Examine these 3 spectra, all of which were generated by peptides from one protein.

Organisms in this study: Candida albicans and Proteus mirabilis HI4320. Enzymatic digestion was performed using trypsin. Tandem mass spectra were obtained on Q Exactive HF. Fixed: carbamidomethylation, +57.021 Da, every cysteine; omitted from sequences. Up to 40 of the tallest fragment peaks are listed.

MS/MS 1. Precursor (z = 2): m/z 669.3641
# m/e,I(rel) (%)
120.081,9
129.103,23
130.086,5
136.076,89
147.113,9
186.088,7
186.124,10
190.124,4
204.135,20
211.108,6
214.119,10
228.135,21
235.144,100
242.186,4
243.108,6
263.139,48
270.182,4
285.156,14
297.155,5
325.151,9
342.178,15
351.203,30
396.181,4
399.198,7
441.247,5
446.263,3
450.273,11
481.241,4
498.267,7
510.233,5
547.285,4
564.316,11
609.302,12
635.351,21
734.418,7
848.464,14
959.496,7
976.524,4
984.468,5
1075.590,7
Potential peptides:
  YVVQNVANVFGK: confident
Fragment matches:
120.081 F immonium
129.103 y1-H2O
130.086 y1-NH3
136.076 Y immonium
147.113 y1
186.088 int. AN
186.124 y2-H2O
204.135 y2
214.119 int. NV
228.135 int. VQ
235.144 a2
243.108 int. QN
263.139 b2
285.156 int. NVA
342.178 int. VQN
351.203 y3
399.198 int. NVAN
441.247 int. VVQN
450.273 y4
547.285 y5-NH3
564.316 y5
635.351 y6
734.418 y7
848.464 y8
959.496 y9-NH3
976.524 y9
1075.590 y10

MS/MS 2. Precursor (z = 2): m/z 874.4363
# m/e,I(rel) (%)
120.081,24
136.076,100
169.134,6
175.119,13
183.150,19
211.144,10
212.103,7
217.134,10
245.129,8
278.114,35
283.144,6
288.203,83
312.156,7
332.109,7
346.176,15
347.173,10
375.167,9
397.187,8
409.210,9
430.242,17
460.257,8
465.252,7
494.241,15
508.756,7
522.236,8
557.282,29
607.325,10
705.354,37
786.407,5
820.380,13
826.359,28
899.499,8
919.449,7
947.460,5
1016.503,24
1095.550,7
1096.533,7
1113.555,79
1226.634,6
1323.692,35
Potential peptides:
  GGYFPLPPVDSSQDIR: confident
Fragment matches:
120.081 F immonium
136.076 Y immonium
175.119 y1
183.150 int. PL-CO
211.144 int. PL
217.134 int. FP-CO
245.129 int. FP
278.114 b3
288.203 y2
312.156 int. PVD
409.210 int. PPVD
494.241 a5
508.756 y9^2
522.236 b5
557.282 y10^2
705.354 y6
820.380 y7
919.449 y8
1016.503 y9
1095.550 y10-H2O
1096.533 y10-NH3
1113.555 y10
1226.634 y11
1323.692 y12

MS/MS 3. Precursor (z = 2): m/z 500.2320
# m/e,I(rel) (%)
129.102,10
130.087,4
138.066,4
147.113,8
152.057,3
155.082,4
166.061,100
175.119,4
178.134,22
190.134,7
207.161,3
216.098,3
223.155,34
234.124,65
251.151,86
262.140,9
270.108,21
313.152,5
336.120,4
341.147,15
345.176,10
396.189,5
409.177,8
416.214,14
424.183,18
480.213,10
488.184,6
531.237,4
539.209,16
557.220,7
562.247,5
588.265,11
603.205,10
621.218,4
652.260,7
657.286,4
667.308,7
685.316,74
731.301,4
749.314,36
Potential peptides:
  IHPGDAM[Oxidation]DK: confident
Fragment matches:
129.102 y1-H2O
130.087 y1-NH3
147.113 y1
223.155 a2
251.151 b2
262.140 y2
270.108 int. PGD
341.147 int. PGDA
345.176 y3-CH4SO
409.177 y3
416.214 y4-CH4SO
480.213 y4
488.184 int. PGDAM[Oxidation]
588.265 y6-CH4SO
603.205 int. PGDAM[Oxidation]D
652.260 y6
685.316 y7-CH4SO
731.301 y7-H2O
749.314 y7

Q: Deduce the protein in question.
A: Glutamine synthetase (glnA, B4EZI4, Proteus mirabilis).

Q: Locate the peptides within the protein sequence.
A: GGYFPLPPVDSSQDIR (178-193), YVVQNVANVFGK (241-252), IHPGDAMDK (387-395).

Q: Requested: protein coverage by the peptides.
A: That is 37 of 469 residues, so 8%.